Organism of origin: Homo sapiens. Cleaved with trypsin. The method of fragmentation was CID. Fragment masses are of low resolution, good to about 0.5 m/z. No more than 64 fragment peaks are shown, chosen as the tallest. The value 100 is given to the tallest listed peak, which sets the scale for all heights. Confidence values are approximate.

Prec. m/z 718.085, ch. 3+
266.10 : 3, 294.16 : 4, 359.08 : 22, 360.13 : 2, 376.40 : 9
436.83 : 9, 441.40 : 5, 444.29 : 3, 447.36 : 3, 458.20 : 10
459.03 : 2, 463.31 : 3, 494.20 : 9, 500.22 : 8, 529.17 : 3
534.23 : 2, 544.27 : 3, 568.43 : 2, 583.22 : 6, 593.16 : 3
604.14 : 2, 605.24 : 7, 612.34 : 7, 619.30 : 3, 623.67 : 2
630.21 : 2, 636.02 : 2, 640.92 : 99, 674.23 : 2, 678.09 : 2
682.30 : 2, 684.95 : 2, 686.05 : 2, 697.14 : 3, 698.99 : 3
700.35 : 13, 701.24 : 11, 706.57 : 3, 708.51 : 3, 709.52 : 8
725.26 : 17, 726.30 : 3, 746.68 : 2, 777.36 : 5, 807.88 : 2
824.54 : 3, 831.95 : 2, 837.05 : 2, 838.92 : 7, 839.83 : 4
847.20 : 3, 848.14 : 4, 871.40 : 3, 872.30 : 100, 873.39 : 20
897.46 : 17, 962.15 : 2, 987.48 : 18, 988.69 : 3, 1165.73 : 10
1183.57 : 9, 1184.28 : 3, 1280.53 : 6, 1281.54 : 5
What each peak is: 359.08: y3; 360.13: y3+i; 436.83: b6²⁺ or y8-H2O²⁺; 444.29: b2; 458.20: y4; 459.03: y4+i; 494.20: y9²⁺; 529.17: y5; 630.21: y6; 640.92: y12²⁺; 725.26: b5; 726.30: b5+i; 777.36: y7; 872.30: b6; 873.39: b6+i; 897.46: b15²⁺; 987.48: y9; 1165.73: b9; 1183.57: y11; 1280.53: y12; 1281.54: y12+i
Candidates, best first:
1. (+229.16)-VDPALFPPVPLFTAVPSR, probability 0.99
Protein: Mannosyl-oligosaccharide glucosidase (MOGS, Q13724); Observed mass: 2151.233 Da